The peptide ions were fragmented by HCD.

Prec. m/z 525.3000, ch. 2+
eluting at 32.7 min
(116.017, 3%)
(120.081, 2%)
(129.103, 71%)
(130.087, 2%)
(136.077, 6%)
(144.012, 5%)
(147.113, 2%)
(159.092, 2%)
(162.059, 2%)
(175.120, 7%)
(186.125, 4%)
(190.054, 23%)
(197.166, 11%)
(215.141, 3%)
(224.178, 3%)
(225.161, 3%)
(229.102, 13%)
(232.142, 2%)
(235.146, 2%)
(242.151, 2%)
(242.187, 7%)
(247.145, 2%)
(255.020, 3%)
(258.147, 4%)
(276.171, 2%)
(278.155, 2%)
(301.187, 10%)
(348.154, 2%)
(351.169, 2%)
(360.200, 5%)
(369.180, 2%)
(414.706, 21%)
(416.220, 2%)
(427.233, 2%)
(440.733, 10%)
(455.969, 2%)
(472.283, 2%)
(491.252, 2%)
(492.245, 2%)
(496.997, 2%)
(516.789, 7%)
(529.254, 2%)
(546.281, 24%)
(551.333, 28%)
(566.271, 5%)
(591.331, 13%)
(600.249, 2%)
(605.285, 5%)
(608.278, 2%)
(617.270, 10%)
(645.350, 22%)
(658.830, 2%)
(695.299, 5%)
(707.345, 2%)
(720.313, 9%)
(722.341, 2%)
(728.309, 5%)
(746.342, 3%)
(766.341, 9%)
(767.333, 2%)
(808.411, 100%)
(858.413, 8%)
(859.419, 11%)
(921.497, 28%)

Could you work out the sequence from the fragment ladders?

Precursor m/z = 525.3000, charge = 2+, neutral mass = 1048.585 Da.

y fragments, read from the C-terminus, starting with one water and one proton (19.018):
y1 175.120: +156.102 = R
y2 232.142: +57.022 = G
y3 360.200: +128.058 = Q
y4 546.281: +186.081 = W
y5 645.350: +99.069 = V
y6 808.411: +163.061 = Y
y7 921.497: +113.086 = L/I
Step from the last y ion to MH+: 128.10 = K

The matching peptide is KIYVWQGR; 1048.582 Da is its calculated mass. Caveat: nothing in these steps tells L from I.

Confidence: 0.99
Ion assignments: y6 (808.411) | y7 (921.497) | y4 (546.281) | y5 (645.350) | precursor-NH3++ (516.789) | y1 (175.120) | b2 (242.187) | Y immonium (136.077) | y3 (360.200) | b2-NH3 (225.161) | b2-H2O (224.178) | y2 (232.142) | W immonium (159.092) | y4-NH3 (529.254)